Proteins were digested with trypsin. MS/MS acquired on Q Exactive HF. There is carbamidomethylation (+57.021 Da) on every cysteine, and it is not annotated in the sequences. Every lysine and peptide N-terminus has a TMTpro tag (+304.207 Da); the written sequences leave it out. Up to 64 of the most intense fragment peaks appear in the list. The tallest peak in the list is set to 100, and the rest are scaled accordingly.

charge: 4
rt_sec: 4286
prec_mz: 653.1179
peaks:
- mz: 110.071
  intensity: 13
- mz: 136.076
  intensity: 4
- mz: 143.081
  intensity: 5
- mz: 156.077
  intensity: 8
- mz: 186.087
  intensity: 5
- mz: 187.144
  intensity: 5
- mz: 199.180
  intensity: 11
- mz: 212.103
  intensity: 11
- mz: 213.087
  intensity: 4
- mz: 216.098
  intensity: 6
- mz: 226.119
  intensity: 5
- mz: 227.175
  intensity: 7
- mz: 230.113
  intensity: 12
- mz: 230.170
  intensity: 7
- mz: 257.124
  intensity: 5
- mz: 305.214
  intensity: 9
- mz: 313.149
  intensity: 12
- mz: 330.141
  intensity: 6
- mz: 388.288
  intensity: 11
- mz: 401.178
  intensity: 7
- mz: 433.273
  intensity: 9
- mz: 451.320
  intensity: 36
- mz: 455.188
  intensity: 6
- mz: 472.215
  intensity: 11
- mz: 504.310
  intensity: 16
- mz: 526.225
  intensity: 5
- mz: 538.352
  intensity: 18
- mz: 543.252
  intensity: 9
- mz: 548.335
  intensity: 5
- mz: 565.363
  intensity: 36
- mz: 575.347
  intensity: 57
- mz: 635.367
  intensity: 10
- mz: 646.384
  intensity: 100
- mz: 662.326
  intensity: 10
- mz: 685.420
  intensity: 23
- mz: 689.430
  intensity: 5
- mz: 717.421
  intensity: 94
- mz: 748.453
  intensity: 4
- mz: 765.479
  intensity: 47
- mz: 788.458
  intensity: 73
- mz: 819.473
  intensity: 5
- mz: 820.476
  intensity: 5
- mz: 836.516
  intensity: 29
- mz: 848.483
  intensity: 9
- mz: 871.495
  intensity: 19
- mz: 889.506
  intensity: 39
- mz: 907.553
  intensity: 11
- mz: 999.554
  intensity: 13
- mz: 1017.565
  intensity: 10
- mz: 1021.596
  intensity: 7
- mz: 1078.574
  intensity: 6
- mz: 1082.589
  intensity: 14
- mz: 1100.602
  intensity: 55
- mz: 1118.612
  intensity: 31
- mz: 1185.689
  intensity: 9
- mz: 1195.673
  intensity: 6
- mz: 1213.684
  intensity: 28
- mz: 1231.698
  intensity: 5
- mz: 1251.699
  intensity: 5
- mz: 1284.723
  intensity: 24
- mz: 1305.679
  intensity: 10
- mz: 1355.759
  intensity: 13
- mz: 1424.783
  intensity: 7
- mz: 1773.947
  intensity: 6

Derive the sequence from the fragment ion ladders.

At charge 4+, a precursor m/z of 653.1179 gives a neutral mass of 2608.442 Da.

Here is the y series, read from the C-terminus and starting from water plus a proton (19.018):
y1 451.320: +432.302 = K(+304.21)
y2 565.363: +114.043 = N
y4 765.479: +200.116 = a gap that could be L/I + S, or T + V
y5 836.516: +71.037 = A
y6 907.553: +71.037 = A
y7 1021.596: +114.043 = N
Taking the last y ion from MH+ leaves 1587.85 = residues not identified by this step

We read the b series from the N-terminus, starting from a proton (1.007):
b1 433.273: +432.266 = Q with the terminal +304.21
b2 504.310: +71.037 = A
b3 575.347: +71.037 = A
b4 646.384: +71.037 = A
b5 717.421: +71.037 = A
b6 788.458: +71.037 = A
b7 889.506: +101.048 = T
b8 1017.565: +128.059 = Q
b9 1118.612: +101.047 = T
b10 1231.698: +113.086 = L/I
b ion 1773.947: +542.249 = residues not identified by this step

Joining the ladders at b 1231.698 and y 1021.596: 357.16 = residues not identified by this step

Reading, N- to C-terminus: QAAAAATQTL(357.16 Da)NAA(200.116 Da)NK (unresolved stretches are given as masses). Mass does not tell L from I, so L stands for either.

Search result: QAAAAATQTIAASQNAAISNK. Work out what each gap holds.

357.16 Da is AASQ, whose residues add up to 357.165.
200.116 Da is IS, whose residues add up to 200.116.
Total: 2608.443 Da calculated, 2608.442 Da from the precursor.

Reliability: almost certain, 99%
Fragment matches:
- 451.320: y1
- 565.363: y2
- 765.479: y4
- 836.516: y5
- 907.553: y6
- 1021.596: y7
- 433.273: b1
- 504.310: b2
- 575.347: b3
- 646.384: b4
- 717.421: b5
- 788.458: b6
- 889.506: b7
- 1017.565: b8
- 1118.612: b9
- 1231.698: b10
- 1773.947: b16
- 548.335: y2-NH3
- 635.367: y3-NH3
- 748.453: y4-NH3
- 871.495: b7-H2O
- 999.554: b8-H2O
- 1100.602: b9-H2O
- 1213.684: b10-H2O
- 1284.723: b11-H2O
- 1355.759: b12-H2O
- 689.430: a5
- 143.081: int AA
- 186.087: int NA
- 212.103: int TQ-H2O
- 216.098: int SQ
- 230.113: int TQ
- 257.124: int NAA
- 330.141: int SQN
- 401.178: int ASQN
- 305.214: cleaved tag